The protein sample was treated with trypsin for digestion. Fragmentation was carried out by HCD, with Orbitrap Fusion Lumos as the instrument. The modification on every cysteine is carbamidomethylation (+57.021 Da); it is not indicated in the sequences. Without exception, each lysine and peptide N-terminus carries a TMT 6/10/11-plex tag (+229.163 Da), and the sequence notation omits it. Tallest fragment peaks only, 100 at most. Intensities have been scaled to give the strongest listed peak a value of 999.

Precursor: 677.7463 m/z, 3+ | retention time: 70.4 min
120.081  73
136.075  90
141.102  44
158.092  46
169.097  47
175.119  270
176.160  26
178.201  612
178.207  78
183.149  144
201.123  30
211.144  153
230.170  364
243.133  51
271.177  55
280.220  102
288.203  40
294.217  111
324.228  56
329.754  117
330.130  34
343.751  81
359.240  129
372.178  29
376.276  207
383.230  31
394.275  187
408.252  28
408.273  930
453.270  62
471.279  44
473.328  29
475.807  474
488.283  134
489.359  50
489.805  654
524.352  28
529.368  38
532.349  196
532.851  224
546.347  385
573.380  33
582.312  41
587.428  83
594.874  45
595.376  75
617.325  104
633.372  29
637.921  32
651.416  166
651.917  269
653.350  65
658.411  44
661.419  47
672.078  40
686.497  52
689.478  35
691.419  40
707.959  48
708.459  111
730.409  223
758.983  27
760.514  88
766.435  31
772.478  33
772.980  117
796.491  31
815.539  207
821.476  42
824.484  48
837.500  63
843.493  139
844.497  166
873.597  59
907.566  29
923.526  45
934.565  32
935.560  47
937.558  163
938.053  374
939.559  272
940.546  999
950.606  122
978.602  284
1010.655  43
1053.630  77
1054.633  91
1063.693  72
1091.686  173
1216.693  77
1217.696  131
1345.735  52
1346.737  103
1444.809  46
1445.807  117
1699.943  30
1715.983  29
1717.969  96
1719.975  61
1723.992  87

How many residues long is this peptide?
Length: 13 residues.

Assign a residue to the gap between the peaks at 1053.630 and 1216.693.
The observed gap, 163.063, agrees with the residue mass of tyrosine (Y), 163.063.

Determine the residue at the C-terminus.
Arginine (R).

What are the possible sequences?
{"KVEYIPLLEEALR": "99%"}

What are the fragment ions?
{"y8+": 940.546, "b3++": 408.273, "b4++": 489.805, "b5++": 546.347, "cleaved tag": 230.170, "b4+": 978.602, "y1+": 175.119, "y6+": 730.409, "b3+": 815.539, "b5+": 1091.686, "b7++": 651.416, "int IP": 211.144, "int IP-CO": 183.149, "y7+": 843.493, "y4+": 488.283, "y3+": 359.240, "a4+": 950.606, "b1++": 294.217, "y5+": 617.325, "y9+ 13C": 1054.633, "immonium Y": 136.075, "b1+": 587.428, "b2++": 343.751, "y10+": 1216.693, "y9+": 1053.630, "a5+": 1063.693, "int PLLEEA": 653.350, "int PLLE": 453.270, "int IPL": 324.228, "y2-NH3+": 271.177, "b2+": 686.497, "y11+": 1345.735, "int LE": 243.133, "b8++": 707.959, "y12+": 1444.809, "y1-NH3+": 158.092, "y8-NH3+": 923.526, "b6++": 594.874, "int PLLEE": 582.312, "y2+": 288.203, "int EEA": 330.130, "b9++": 772.478, "int LEE": 372.178}

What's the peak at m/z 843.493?
Peak m/z 843.493 -> y7+: the last 7 residues (LLEEALR), charge 1+.

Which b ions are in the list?
b1, b2, b3, b4, b5, b6, b7, b8 and b9.